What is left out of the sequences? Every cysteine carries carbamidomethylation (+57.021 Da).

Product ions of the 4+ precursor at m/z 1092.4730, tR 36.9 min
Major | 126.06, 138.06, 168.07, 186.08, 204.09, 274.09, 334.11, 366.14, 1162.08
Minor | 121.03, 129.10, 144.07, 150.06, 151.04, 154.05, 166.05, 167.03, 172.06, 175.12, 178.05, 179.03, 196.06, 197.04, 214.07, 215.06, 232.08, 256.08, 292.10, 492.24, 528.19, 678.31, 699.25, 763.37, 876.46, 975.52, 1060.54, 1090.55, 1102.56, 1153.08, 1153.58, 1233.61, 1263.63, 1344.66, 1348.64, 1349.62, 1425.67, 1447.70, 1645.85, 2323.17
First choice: YKGTAGNALVDGASQLVGEN[Glycan:HexNAc5Hex4NeuAc2]R selected as M+1, probability 90%
Chemical formula: C175H285N35O93
Calculated mass: 4364.8648 Da
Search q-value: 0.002
Source protein: Fibrinogen beta chain (FGB, F6PH38)
Location: 379-399
Protein's organism: Equus caballus
Residues the ladder does not order: Y1-A8, G12-V17, G18-N20
Fragment annotation:
ox HexNAc fragment	138.06
ox HexNAc fragment	144.07
ox HexNAc-2H2O	168.07
y1	175.12
ox HexNAc-H2O	186.08
ox HexNAc	204.09
ox NeuAc-H2O	274.09
ox NeuAc	292.10
ox HexHexNAc	366.14
ox Hex2HexNAc	528.19
b8	763.37
b9	876.46
b10	975.52
Y0++	1060.54
b11	1090.55
Y1++	1162.08
Y2++	1263.63
Y4++	1425.67
b17	1645.85
Y1	2323.17

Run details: Organism of origin: Equus caballus. Experimental condition: material: synovial fluid; extract: native (no depletion). Digestion enzyme: trypsin. The instrument was Q Exactive.